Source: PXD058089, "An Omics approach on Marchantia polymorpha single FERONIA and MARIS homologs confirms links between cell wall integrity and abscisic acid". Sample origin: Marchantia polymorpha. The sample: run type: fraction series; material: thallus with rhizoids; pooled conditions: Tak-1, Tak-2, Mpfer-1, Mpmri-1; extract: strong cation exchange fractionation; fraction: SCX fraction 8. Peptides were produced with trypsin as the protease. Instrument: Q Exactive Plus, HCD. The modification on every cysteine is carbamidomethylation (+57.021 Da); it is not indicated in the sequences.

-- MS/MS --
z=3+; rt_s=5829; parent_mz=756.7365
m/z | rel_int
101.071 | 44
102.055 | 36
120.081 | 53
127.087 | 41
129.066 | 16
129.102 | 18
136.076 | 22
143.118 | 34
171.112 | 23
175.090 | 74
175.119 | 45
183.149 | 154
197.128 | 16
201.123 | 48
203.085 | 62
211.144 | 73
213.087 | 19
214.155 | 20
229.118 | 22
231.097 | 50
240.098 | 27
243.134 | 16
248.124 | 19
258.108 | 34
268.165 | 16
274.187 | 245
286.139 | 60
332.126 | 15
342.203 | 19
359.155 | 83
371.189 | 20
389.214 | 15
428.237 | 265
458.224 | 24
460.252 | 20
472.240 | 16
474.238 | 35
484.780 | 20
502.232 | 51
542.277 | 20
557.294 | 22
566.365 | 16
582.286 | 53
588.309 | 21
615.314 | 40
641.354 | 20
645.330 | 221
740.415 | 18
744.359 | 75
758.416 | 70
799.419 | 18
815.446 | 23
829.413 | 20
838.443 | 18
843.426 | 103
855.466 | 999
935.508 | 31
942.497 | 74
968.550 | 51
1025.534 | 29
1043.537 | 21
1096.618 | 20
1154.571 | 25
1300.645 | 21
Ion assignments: y1 = 175.12; y2 = 274.19; y3 = 389.21; y4 = 460.25; y5 = 588.31; y6 = 645.33; y7 = 758.42; y8 = 855.47; y8^2 = 428.24; y9 = 968.55; y9^2 = 484.78; y10 = 1096.62; b2 = 203.09; b3 = 332.13; b5 = 502.23; b6 = 615.31; b7 = 744.36; b8 = 843.43; b9 = 942.50; b10 = 1043.54; b12 = 1300.65; y8-NH3 = 838.44; b10-H2O = 1025.53; b11-H2O = 1154.57; a2 = 175.09; a5 = 474.24; internal GL-CO = 143.12; internal GL = 171.11; internal IP-CO = 183.15; internal VT = 201.12; internal IP = 211.14; internal TE-H2O = 213.09; internal EV = 229.12; internal TE = 231.10; internal EQ-H2O = 240.10; internal LE = 243.13; internal EQ = 258.11; internal PIG = 268.17; internal ADV = 286.14; internal LEV = 342.20; internal TEQ = 359.16; internal EQI = 371.19; internal VTEQ = 458.22; internal TEQI = 472.24; internal PIGQAD = 582.29; immonium Q = 101.07; immonium E = 102.06
Peptide call: AMEGLLEVVTEQIPIGQADVR (almost certain, 99%)
Modified residues: none | Formula: C98H166N26O33S | Monoisotopic mass: 2267.1831 Da | Mass error: +2.0 ppm | Share of listed intensity explained: 90% | Cleavages seen: 18 of 20 | Neutral mass: 2267.188 Da | Order taken from the database: A1-M2, G4-L5